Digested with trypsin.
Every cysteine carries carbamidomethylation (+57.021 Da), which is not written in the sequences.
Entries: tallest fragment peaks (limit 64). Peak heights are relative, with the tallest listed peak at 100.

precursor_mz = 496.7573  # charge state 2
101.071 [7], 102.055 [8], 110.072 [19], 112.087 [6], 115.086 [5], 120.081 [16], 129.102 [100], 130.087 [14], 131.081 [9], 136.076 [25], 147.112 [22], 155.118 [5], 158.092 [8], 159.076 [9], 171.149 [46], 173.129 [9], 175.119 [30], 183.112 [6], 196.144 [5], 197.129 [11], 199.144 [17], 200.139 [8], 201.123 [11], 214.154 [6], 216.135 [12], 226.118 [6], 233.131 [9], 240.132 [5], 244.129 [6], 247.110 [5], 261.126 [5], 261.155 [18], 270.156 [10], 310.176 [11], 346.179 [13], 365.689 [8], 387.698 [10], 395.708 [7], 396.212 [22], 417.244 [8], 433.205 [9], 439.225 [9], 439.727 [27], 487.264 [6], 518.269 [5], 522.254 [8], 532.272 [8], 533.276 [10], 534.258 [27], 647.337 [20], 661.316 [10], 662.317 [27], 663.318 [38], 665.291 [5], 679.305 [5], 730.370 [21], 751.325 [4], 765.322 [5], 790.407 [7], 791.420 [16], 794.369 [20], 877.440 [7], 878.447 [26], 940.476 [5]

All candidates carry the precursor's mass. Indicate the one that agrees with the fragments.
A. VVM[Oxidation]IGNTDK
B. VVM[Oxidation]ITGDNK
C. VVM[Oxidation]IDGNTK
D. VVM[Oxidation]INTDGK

VVM[Oxidation]ITGDNK, option B. Matched b and y ions stand at 6 for A, 8 for B, 6 for C and 6 for D.

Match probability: 99%
Identified fragments:
y1	147.112
y2	261.155
y4	433.205
y5	534.258
y6	647.337
y7	794.369
b2	199.144
b3	346.179
y1-18	129.102
y1-17	130.087
y2-17	244.129
y7-64	730.370
a2	171.149